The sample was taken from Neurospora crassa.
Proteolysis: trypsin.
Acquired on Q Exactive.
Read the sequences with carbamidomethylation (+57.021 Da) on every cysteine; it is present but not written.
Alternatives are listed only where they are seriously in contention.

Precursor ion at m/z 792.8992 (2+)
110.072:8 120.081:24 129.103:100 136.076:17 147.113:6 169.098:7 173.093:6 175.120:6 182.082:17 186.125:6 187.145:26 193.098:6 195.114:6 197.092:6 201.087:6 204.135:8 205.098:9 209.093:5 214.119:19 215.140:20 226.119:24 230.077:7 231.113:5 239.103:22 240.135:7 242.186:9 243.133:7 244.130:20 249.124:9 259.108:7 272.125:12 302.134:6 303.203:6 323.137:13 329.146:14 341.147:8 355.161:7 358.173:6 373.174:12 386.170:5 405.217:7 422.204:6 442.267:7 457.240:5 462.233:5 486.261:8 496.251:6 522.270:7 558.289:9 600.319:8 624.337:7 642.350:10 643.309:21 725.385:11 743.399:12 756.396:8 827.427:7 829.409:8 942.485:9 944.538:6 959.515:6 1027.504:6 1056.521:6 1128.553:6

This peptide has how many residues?
The peptide is 14 residues long.

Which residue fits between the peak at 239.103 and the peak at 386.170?
Observed 147.067, residue mass 147.068, matched to phenylalanine (F).

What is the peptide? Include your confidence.
VNDKTAEALKEFGY [99%]

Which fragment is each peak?
120.081 is Imm-F | 136.076 is Imm-Y | 182.082 is y1 | 186.125 is a2 | 197.092 is b2-NH3 | 214.119 is b2 | 239.103 is y2 | 272.125 is internal AEA | 302.134 is internal TAE | 329.146 is b3 | 358.173 is internal NDK | 373.174 is internal TAEA | 386.170 is y3 | 405.217 is y7-H2O^2 | 442.267 is internal EALK | 457.240 is b4 | 462.233 is internal KEFG | 558.289 is b5 | 600.319 is b11^2 | 643.309 is y5 | 756.396 is y6 | 827.427 is y7 | 829.409 is b8 | 942.485 is b9 | 1027.504 is y9 | 1128.553 is y10

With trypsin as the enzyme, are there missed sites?
Uncut after K4 and K10; total 2.

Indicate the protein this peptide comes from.
Large ribosomal subunit protein uL13 (crp-46, Q9P720), residues 189 to 202 (other genes whose proteins hold it: 1).

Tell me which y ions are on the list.
y1, y2, y3, y5, y6, y7, y9 and y10.

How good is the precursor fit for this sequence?
The m/z calculates to 792.8988, so the error is +0.4 ppm.